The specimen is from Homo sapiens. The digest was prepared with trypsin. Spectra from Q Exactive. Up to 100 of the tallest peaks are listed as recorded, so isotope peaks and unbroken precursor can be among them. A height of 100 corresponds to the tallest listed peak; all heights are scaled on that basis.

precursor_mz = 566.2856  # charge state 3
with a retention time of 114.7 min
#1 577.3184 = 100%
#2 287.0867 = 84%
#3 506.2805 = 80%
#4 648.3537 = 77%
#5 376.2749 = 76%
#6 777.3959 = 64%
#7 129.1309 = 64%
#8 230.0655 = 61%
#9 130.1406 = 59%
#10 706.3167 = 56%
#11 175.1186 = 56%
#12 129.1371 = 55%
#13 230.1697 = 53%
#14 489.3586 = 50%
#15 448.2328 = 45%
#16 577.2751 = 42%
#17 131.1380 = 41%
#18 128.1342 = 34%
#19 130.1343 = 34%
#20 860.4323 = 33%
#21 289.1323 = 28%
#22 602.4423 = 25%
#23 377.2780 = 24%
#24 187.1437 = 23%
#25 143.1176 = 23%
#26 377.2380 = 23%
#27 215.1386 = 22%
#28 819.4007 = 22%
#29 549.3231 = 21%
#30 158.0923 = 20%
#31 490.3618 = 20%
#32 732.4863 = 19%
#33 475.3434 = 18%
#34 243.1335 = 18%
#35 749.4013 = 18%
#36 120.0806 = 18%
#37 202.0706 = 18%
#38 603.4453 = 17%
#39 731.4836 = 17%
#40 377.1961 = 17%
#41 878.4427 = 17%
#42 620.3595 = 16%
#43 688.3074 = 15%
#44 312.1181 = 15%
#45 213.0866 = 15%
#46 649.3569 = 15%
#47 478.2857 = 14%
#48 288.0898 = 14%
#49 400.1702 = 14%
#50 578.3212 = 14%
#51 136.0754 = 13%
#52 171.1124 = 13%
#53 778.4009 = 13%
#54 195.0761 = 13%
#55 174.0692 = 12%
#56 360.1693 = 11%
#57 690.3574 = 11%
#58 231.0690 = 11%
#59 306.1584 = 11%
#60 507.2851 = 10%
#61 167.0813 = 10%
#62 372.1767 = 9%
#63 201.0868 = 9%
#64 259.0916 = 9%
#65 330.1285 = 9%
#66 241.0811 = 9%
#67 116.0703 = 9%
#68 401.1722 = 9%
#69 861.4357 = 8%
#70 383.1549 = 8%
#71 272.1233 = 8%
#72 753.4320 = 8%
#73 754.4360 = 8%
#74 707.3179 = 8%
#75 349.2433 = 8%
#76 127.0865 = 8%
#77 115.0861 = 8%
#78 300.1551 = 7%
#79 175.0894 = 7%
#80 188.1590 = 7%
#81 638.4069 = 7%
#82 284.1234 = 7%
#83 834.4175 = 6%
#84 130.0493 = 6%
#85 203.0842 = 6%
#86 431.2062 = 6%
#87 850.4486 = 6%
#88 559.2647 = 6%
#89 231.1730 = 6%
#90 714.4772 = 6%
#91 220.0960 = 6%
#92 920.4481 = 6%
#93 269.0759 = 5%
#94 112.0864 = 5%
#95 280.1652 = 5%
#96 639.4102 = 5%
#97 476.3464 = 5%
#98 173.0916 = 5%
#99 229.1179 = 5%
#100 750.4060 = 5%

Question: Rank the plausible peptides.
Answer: [+229.1629]-FEAAETLEEAAMR (0.99)

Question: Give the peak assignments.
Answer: 112.0864: R-NH3 immonium; 120.0806: F immonium; 128.1342: reporter; 129.1309: reporter; 129.1371: reporter; 130.1343: reporter; 130.1406: reporter; 131.1380: reporter; 158.0923: y1-NH3; 173.0916: EA-CO internal; 175.0894: AM-CO internal; 175.1186: y1; 187.1437: TL-CO internal; 201.0868: EA internal; 203.0842: AM internal; 215.1386: TL internal; 230.1697: cleaved tag; 231.1730: cleaved tag iso1; 241.0811: EE-H2O internal; 243.1335: LE internal; 259.0916: EE internal; 272.1233: EAA internal; 289.1323: y2-NH3; 306.1584: y2; 312.1181: EEA-H2O internal; 330.1285: EEA internal; 349.2433: a1; 360.1693: y3-NH3; 372.1767: LEE internal; 377.1961: y3; 377.2380: b1; 431.2062: y4-NH3; 448.2328: y4; 478.2857: a2; 506.2805: b2; 507.2851: b2 iso1; 549.3231: a3; 559.2647: y5-H2O; 577.2751: y5; 577.3184: b3; 578.3212: b3 iso1; 620.3595: a4; 648.3537: b4; 649.3569: b4 iso1; 688.3074: y6-H2O; 706.3167: y6; 707.3179: y6 iso1; 749.4013: a5; 750.4060: a5 iso1; 777.3959: b5; 778.4009: b5 iso1; 819.4007: y7; 850.4486: a6; 860.4323: b6-H2O; 861.4357: b6-H2O iso1; 878.4427: b6; 920.4481: y8

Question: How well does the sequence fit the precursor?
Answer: From the calculated m/z, 566.2853, an error of +0.5 ppm follows.

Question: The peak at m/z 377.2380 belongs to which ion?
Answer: Ion: b1. m/z: 377.2380. Corresponds to the first residue (F), charge 1+.

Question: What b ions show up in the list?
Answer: b1, b2, b3, b4, b5 and b6.

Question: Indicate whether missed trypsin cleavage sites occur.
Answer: No.